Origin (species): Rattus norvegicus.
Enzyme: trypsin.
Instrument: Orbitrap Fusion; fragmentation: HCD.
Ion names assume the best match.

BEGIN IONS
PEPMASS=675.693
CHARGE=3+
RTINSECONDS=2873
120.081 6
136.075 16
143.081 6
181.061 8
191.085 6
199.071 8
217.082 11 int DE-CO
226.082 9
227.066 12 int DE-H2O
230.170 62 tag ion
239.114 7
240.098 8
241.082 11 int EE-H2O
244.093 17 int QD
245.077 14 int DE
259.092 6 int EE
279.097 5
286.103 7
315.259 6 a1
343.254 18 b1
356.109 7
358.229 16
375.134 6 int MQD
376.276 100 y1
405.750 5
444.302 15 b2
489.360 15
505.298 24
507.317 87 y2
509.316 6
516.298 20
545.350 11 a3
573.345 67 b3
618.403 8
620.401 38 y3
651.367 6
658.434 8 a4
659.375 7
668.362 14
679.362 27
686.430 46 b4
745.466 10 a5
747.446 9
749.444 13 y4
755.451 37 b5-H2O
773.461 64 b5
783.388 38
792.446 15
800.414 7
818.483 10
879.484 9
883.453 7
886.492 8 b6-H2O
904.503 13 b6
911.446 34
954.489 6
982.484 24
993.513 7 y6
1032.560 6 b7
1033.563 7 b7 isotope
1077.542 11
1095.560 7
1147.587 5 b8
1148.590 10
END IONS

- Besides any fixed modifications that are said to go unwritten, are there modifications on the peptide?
  Yes, this peptide has a TMT 6/10/11-plex tag on the N-terminus and a TMT 6/10/11-plex tag on K13.

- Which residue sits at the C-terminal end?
  Lysine, i.e. K.

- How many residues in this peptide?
  13 residues long.

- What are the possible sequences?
  (tmt)-LTELSMQDEELMK(tmt) (secure, 99%)

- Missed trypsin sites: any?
  None.